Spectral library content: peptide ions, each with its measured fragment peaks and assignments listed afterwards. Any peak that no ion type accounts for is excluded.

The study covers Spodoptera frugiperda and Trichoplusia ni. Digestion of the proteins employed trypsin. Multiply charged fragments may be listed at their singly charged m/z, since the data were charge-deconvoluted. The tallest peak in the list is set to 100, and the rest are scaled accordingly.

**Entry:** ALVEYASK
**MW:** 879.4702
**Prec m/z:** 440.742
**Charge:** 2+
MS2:
696.357 <100.0> [y(6)]
157.134 <90.3> [a(2)]
597.289 <45.1> [y(5)]
468.247 <39.0> [y(4)]
185.129 <33.5> [b(2)]
234.145 <28.8> [y(2)]
305.182 <23.0> [y(3)]
229.119 <20.4> [internal VE]
392.184 <16.0> [internal VEY]
579.273 <14.4> [y(5)-H2O]
129.103 <14.2> [y(1)-H2O]
147.113 <13.4> [y(1)]
136.076 <8.9> [immonium Y]
201.124 <7.9> [internal VE-CO]
185.165 <7.4> [internal LV-CO]
809.448 <6.6> [y(7)]
130.086 <6.5> [y(1)-NH3]
216.135 <6.3> [y(2)-H2O]
235.109 <3.6> [internal YA]
322.142 <3.1> [internal YAS]
364.153 <2.7> [internal EYA]
213.160 <2.2> [internal LV]
Conf.: 0.99

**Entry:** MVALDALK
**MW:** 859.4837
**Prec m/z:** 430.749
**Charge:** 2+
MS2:
203.122 <100.0> [a(2)]
630.383 <92.9> [y(6)]
371.192 <33.9> [internal ALDA]
729.453 <31.9> [y(7)]
300.155 <31.3> [internal ALD]
231.116 <14.7> [b(2)]
331.236 <14.1> [y(3)]
260.197 <13.6> [y(2)]
446.259 <12.9> [y(4)]
559.345 <12.4> [y(5)]
147.113 <10.0> [y(1)]
129.103 <6.9> [y(1)-H2O]
302.155 <3.9> [b(3)]
130.086 <2.8> [y(1)-NH3]
Conf.: 0.99

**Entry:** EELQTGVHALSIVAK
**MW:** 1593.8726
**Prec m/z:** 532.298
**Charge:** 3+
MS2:
1206.688 <100.0> [y(12)-NH3]
1095.654 <83.4> [y(11)]
838.515 <51.1> [y(8)]
185.165 <24.8> [internal IV-CO]
994.608 <23.7> [y(10)]
218.151 <22.0> [y(2)]
701.455 <21.7> [y(7)]
1223.714 <17.4> [y(12)]
231.098 <16.0> [a(2)]
147.113 <15.2> [y(1)]
668.898 <14.9> [y(13) 2+]
241.081 <13.6> [b(2)-H2O]
213.160 <13.0> [internal IV]
259.093 <12.1> [b(2)]
603.355 <11.8> [y(12)-H2O 2+]
242.151 <11.5> [internal LQ]
129.102 <9.8> [y(1)-H2O]
354.167 <7.5> [b(3)-H2O]
517.334 <7.4> [y(5)]
317.219 <7.0> [y(3)]
630.421 <6.4> [y(6)]
201.124 <3.7> [y(2)-NH3]
130.086 <3.0> [y(1)-NH3]
660.389 <2.3> [y(13)-NH3 2+]
Conf.: 0.99

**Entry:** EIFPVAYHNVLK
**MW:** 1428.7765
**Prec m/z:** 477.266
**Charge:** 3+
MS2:
1040.590 <100.0> [y(9)]
120.081 <88.9> [immonium F]
844.471 <68.3> [y(7)]
215.139 <44.8> [a(2)]
197.128 <43.7> [internal PV]
169.133 <38.8> [internal PV-CO]
943.539 <33.8> [y(8)]
147.113 <25.6> [y(1)]
773.428 <21.0> [y(6)]
129.102 <14.1> [y(1)-H2O]
610.366 <12.8> [y(5)]
472.272 <12.1> [y(8) 2+]
1187.659 <12.0> [y(10)]
422.740 <11.2> [y(7) 2+]
268.166 <9.8> [internal PVA]
260.197 <9.5> [y(2)]
130.086 <8.5> [y(1)-NH3]
217.134 <8.3> [internal FP-CO]
136.076 <4.8> [immonium Y]
245.128 <4.7> [internal FP]
473.309 <4.4> [y(4)]
243.135 <3.8> [b(2)]
387.219 <3.3> [y(6) 2+]
252.108 <2.5> [internal HN]
225.122 <2.3> [b(2)-H2O]
Conf.: 0.95
Other contenders: ELFPVAYHNVLK [0.05]